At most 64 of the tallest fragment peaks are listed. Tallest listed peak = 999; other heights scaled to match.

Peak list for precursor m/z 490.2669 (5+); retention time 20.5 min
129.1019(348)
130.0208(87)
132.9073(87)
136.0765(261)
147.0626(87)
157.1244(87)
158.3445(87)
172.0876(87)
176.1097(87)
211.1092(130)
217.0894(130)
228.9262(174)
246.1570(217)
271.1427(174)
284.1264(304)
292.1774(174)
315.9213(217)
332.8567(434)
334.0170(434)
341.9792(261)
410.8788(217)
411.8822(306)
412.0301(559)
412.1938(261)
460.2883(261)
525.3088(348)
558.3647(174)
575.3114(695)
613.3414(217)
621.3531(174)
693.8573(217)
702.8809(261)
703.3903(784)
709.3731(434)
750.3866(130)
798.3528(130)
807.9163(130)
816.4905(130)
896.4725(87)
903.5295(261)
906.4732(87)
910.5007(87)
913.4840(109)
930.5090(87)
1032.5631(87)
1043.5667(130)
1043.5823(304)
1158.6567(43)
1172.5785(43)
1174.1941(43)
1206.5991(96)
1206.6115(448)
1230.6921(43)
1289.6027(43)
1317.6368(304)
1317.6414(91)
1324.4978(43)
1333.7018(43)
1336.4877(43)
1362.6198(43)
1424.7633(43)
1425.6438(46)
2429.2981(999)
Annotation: 246.1570: y(2) | 460.2883: y(4) | 575.3114: y(5) | 816.4905: y(7) | 903.5295: y(8) | 1032.5631: y(9) | 1206.6115: y(10) | 930.5090: b(8) | 1043.5823: b(9) | 621.3531: b(11)++ | 693.8573: y(12)-H2O++ | 750.3866: y(13)-H2O++ | 913.4840: b(8)-NH3 | 284.1264: internal PGE | 136.0765: imm Y
Candidate sequences:
* YKNLKPGELPTC(+71.04)ESLKDTIAR (90%)
Elemental formula: C107H179N29O34S
Share of listed intensity explained: 28%
Species: Dicentrarchus labrax
Neutral mass: 2446.298 Da
Order not fixed by the main ion series: Y1-E8, P10-T11, L15-K16, T18-I19, A20-R21

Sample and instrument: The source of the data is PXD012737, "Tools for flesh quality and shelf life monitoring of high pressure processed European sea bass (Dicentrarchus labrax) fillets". The sample derives from Dicentrarchus labrax. Sample conditions: run type: pooled QC. For digestion, trypsin was used. Instrument used: TripleTOF 5600.